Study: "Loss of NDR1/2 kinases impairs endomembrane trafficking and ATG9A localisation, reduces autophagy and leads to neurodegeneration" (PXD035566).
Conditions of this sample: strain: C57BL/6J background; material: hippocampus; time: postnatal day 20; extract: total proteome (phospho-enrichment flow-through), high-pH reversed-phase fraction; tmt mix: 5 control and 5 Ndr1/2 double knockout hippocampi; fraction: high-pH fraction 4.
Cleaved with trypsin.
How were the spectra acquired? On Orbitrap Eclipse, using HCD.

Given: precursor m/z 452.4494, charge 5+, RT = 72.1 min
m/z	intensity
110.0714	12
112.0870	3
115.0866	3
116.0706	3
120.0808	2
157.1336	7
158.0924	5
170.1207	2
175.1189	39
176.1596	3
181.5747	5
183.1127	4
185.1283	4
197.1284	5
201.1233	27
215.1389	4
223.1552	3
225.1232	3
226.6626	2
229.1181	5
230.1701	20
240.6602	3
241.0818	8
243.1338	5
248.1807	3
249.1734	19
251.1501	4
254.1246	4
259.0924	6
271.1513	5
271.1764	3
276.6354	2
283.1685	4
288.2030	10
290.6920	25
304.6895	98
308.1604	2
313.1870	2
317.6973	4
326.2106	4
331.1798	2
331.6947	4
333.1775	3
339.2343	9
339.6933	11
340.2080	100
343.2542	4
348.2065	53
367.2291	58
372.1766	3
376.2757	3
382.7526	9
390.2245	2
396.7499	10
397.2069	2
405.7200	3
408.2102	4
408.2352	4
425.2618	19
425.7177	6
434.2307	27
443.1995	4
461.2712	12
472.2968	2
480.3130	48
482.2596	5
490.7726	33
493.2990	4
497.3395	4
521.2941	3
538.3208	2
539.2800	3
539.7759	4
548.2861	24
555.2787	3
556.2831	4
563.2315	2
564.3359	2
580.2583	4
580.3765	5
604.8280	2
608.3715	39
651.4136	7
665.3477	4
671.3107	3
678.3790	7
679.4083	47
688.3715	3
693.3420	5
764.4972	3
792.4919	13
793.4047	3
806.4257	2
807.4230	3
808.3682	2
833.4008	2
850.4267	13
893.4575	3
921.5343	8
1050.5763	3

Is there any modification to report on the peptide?
Affirmative: a TMT 6/10/11-plex tag on the N-terminus.

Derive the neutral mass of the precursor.
The value is 2257.211 Da, the product of (m/z − 1.00728) and 5.

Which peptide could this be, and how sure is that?
(+229.16)-HLQALEELDLGDNRHLR, probability 99%

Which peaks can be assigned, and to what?
b4++ at 340.2080 | b3++ at 304.6895 | b1 at 367.2291 | y5++ at 348.2065 | b2 at 480.3130 | b4 at 679.4083 | b3 at 608.3715 | y1 at 175.1189 | y8++ at 490.7726 | int(LD-CO) at 201.1233 | y7++ at 434.2307 | y9++ at 548.2861 | tag ion at 230.1701 | y3 at 425.2618 | b5 at 792.4919 | y7-NH3 at 850.4267 | b6++ at 461.2712 | Imm-H at 110.0714 | y5-NH3++ at 339.6933 | y2 at 288.2030 | b5++ at 396.7499 | a1 at 339.2343 | b6 at 921.5343 | int(EE-H2O) at 241.0818 | a4 at 651.4136 | int(AL-CO) at 157.1336 | y5-NH3 at 678.3790 | int(EE) at 259.0924 | y7-NH3++ at 425.7177 | int(LE) at 243.1338 | y1-NH3 at 158.0924 | int(NR) at 271.1513 | a3 at 580.3765 | y8-NH3++ at 482.2596 | int(LD) at 229.1181 | int(GDNR) at 443.1995 | int(LE-CO) at 215.1389 | int(HL) at 251.1501 | int(NRH) at 408.2102 | y3-NH3 at 408.2352 | int(AL) at 185.1283 | b4-NH3++ at 331.6947 | y9-NH3++ at 539.7759 | y6++ at 405.7200 | Imm-R-NH3 at 112.0870 | int(LEE) at 372.1766 | a5 at 764.4972 | y9-H2O++ at 539.2800 | int(HL-CO) at 223.1552 | b2++ at 240.6602 | b7 at 1050.5763 | int(NRHL) at 521.2941 | y6-NH3 at 793.4047 | int(LE-H2O) at 225.1232 | y2-NH3 at 271.1764 | y6-NH3++ at 397.2069 | y10++ at 604.8280 | y4-NH3 at 564.3359 | int(LQA) at 313.1870

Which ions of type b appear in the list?
b1, b2, b3, b4, b5, b6 and b7.

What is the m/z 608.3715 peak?
m/z 608.3715, ion b3, the first 3 residues (HLQ), charge 1+.

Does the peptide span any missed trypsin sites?
Missed cleavages: 1; C-terminal to R14.

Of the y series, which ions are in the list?
y1, y2, y3, y5, y6, y7, y8, y9 and y10.